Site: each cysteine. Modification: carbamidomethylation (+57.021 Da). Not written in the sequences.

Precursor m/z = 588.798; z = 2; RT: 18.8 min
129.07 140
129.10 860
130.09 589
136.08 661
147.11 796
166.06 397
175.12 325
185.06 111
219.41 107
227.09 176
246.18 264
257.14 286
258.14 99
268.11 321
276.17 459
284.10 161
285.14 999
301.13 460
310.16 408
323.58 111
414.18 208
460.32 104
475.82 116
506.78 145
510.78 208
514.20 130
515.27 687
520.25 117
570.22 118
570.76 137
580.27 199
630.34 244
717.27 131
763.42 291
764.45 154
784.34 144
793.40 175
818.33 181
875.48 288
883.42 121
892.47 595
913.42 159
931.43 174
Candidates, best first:
1. FHESTDTLVK - firm
PTMs: none
Monoisotopic mass: 1175.5823 Da
Bond coverage: 7 of 9
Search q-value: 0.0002
Neutral mass: 1175.581 Da
Interpreted peaks: 129.10 is y1-H2O, 130.09 is y1-NH3, 147.11 is y1, 246.18 is y2, 257.14 is a2, 285.14 is b2, 414.18 is b3, 460.32 is y4, 515.27 is y9(2+), 763.42 is y7, 818.33 is b7, 892.47 is y8

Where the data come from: Conditions of this sample: organism: Plasmodium falciparum; strain: NF54; extract: streptavidin pull-down of biotinylated proteins; method: nanoLC-MS/MS Orbitrap Exploris 480 DDA positive mode. Peptides were generated by digestion with trypsin. Dissociation method: HCD.